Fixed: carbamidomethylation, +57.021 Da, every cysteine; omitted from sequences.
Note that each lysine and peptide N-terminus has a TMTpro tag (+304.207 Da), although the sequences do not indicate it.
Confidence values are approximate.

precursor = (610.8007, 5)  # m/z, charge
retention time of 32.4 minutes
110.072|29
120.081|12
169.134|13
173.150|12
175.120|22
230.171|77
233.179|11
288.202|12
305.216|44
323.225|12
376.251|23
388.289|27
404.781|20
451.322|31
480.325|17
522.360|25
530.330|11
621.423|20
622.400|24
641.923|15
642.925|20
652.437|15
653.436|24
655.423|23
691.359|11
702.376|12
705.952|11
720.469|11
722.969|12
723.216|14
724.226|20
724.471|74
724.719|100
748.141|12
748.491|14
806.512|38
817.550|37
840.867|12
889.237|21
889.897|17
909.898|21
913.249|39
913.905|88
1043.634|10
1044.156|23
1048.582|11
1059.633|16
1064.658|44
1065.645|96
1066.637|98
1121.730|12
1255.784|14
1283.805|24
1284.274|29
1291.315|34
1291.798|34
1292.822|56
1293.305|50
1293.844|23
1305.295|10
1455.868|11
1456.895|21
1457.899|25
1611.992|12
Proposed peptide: AKPTKPVTEVLRPVVAK
Reliability: confident
Modified residues: only the fixed ones
Chemical formula: C116[13C]28H249N27[15N]8O34
Precursor mass error: +4.5 ppm
Share of listed intensity explained: 26%
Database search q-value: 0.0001
Protein: Regulator of G-protein signaling 12 (Rgs12, Q8CGE9)
Position in protein: 1050-1066
Order taken from the database: P3-K5, P6-E9, L11-R12, P13-V14
Fragment matches: cleaved tag 305.216; b1 376.251; b2 2+ 404.781; y1 451.322; b5 3+ 480.325; y2 522.360; y3 621.423; b9 3+ 622.400; b10 3+ 655.423; y15 3+ 748.141; y12 2+ 806.512; y5 817.550; y14-NH3 2+ 1064.658; y15 2+ 1121.730; b15-H2O 2+ 1255.784; b16-H2O 2+ 1291.315; b16-NH3 2+ 1291.798; y12 1611.992

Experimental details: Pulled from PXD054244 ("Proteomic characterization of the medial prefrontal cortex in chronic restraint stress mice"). The sample was obtained from Mus musculus. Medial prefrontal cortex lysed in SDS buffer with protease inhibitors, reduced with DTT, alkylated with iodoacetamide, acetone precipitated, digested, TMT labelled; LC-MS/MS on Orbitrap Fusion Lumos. The peptides result from digestion with trypsin. The spectra were recorded on Orbitrap Fusion Lumos.